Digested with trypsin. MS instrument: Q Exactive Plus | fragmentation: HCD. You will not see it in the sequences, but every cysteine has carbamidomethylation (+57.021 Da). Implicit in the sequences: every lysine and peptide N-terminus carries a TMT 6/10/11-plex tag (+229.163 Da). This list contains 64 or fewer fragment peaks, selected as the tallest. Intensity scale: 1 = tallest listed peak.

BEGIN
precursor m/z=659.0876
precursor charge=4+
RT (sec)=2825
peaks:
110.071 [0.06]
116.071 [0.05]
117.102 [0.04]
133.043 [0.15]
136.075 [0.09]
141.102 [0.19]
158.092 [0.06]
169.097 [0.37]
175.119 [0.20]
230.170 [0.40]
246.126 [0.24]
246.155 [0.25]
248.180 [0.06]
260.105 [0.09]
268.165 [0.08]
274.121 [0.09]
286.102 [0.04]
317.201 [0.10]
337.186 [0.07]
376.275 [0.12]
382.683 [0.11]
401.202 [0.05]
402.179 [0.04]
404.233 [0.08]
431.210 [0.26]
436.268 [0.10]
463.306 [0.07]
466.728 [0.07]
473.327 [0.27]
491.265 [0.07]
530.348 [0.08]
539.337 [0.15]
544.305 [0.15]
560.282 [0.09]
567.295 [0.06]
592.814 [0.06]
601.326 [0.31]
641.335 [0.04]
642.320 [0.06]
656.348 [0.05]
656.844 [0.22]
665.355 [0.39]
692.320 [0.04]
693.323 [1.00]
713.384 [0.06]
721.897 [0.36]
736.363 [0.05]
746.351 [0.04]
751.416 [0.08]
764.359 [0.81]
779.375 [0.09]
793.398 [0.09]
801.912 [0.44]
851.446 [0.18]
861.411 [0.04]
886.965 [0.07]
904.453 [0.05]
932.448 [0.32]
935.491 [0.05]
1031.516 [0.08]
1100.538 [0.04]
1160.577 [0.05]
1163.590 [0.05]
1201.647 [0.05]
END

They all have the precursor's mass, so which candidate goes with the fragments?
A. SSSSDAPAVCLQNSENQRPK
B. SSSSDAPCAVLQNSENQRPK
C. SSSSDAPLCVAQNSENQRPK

Candidate A.

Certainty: 0.99
Peak annotations: 376.28 -> y1; 473.33 -> y2; 436.27 -> y5(2+); 544.31 -> y7(2+); 1201.65 -> y8; 601.33 -> y8(2+); 665.36 -> y9(2+); 721.90 -> y10(2+); 801.91 -> y11(2+); 851.45 -> y12(2+); 886.97 -> y13(2+); 935.49 -> y14(2+); 317.20 -> b1; 404.23 -> b2; 491.27 -> b3; 693.32 -> b5; 764.36 -> b6; 861.41 -> b7; 932.45 -> b8; 1031.52 -> b9; 592.81 -> y8-17(2+); 656.35 -> y9-18(2+); 656.84 -> y9-17(2+); 713.38 -> y10-17(2+); 793.40 -> y11-17(2+); 560.28 -> b4-18; 746.35 -> b6-18; 736.36 -> a6; 904.45 -> a8; 141.10 -> internal AP-28; 169.10 -> internal AP; 246.13 -> internal CL-28; 260.11 -> internal VC; 268.17 -> internal PAV; 274.12 -> internal CL; 402.18 -> internal CLQ; 133.04 -> imm. C(cam); 230.17 -> whole tag